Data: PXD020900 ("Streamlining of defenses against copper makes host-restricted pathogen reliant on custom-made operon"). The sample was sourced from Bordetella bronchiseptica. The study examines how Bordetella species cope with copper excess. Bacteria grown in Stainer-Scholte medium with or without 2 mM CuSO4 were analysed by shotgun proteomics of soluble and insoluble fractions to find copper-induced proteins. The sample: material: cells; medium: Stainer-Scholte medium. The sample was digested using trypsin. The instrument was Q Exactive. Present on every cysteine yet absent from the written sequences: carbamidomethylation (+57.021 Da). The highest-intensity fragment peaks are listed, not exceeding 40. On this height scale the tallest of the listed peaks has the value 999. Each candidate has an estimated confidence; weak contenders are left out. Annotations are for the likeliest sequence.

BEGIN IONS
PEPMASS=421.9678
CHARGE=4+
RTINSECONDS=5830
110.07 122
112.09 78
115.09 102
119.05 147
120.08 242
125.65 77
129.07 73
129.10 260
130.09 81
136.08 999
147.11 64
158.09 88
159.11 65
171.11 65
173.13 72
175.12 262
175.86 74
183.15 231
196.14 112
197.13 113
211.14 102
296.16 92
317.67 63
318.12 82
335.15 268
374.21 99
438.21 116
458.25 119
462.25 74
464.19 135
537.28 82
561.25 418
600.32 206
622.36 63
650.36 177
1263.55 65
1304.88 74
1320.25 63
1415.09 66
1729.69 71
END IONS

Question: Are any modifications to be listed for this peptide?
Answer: Nope.

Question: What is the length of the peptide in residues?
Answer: 14 residues in total.

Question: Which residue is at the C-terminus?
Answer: Arginine, R.

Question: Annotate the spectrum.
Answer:
175.12	y1 +R
335.15	y2 +C
464.19	y3 +E
561.25	y4 +P
438.21	b4
537.28	b5 +V
650.36	b6 +I
374.21	b7++ +P
158.09	y1-NH3
318.12	y2-NH3
183.15	internal-IP-CO
211.14	internal-IP
110.07	immonium H
112.09	immonium R-NH3
136.08	immonium Y

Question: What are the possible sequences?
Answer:
1. KGDHVIPLYTPECR (confident, 99%)